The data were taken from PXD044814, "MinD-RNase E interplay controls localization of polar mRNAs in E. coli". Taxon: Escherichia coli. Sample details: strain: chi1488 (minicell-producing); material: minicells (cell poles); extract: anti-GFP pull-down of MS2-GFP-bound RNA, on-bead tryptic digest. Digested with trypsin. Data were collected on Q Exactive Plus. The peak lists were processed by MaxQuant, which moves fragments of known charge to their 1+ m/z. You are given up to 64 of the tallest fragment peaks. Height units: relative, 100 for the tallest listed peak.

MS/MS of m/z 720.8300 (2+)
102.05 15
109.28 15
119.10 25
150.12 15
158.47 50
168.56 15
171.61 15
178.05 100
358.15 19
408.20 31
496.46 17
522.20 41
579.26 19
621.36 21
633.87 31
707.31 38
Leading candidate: [-17.0265]-QHSDALVQSQGC[+57.0215]K (prob. 90%)
Calculated mass: 1439.6463 Da; Matched intensity: 21%; Bond coverage: 3 of 12; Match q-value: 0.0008; From protein: Uncharacterized HTH-type transcriptional regulator YdcI (ydcI, P77171); Protein positions: 213-225; Protein's organism: Escherichia coli; Measured neutral mass: 1439.645 Da
Marked peaks: 579.26: y5, 707.31: y6, 522.20: b5